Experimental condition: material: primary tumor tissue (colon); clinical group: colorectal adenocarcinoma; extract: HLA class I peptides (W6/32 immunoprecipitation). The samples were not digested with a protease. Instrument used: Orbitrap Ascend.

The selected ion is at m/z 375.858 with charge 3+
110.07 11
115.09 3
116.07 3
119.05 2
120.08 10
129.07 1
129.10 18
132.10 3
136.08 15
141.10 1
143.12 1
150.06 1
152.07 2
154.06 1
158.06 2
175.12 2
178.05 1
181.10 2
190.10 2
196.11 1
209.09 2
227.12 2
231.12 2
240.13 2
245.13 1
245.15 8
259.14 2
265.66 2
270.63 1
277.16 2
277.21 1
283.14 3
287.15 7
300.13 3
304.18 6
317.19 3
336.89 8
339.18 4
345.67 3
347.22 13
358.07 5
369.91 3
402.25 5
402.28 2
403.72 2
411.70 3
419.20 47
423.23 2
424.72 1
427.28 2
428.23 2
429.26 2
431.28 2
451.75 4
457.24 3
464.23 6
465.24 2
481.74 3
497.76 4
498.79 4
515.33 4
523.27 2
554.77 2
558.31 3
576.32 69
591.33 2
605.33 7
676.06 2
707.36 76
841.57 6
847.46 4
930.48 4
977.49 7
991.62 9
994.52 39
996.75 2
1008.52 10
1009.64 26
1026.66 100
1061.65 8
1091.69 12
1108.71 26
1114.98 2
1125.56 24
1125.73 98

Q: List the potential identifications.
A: FRDSRARSM (95%)

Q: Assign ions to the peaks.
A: imm(F) 120.08 | y_1 150.06 | b_2-NH3 287.15 | b_2 304.18 | y_6-NH3++ 345.67 | y_7++ 411.70 | b_3 419.20 | y_4 464.23 | y_6 707.36 | precursor 1125.56

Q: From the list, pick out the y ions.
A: y1, y4, y6 and y7.

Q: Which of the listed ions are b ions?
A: b2 and b3.